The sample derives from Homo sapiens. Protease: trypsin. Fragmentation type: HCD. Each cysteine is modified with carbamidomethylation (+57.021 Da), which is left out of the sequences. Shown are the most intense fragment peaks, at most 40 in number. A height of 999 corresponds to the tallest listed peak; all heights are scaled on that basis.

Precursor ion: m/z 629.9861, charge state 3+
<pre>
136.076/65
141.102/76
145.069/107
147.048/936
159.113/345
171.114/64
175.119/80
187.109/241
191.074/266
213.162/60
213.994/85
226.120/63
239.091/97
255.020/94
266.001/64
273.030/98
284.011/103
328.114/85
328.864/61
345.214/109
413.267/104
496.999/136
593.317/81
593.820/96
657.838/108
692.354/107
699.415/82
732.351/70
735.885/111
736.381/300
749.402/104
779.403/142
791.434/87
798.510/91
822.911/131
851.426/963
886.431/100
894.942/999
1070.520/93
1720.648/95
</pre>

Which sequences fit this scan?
{"VSGSSGVEVFMVYNRTR": "99%"}

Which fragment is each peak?
894.942: y16^2+, 851.426: y15^2+, 159.113: a2, 187.109: b2, 779.403: y13^2+, 822.911: y14^2+, 735.885: y12^2+, 657.838: y10^2+, 692.354: y5-NH3, 886.431: y16-NH3^2+, 593.820: y9^2+ isotope, 593.317: y9^2+, 175.119: y1, 136.076: imm(Y), 226.120: b3-H2O

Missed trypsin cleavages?
1, located after R15.

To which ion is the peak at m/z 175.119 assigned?
The peak at m/z 175.119 belongs to y1, i.e. the last residue (R), charge 1+.

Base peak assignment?
The ion y16^2+ accounts for m/z 894.942: the last 16 residues (SGSSGVEVFMVYNRTR), charge 2+.

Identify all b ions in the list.
b2.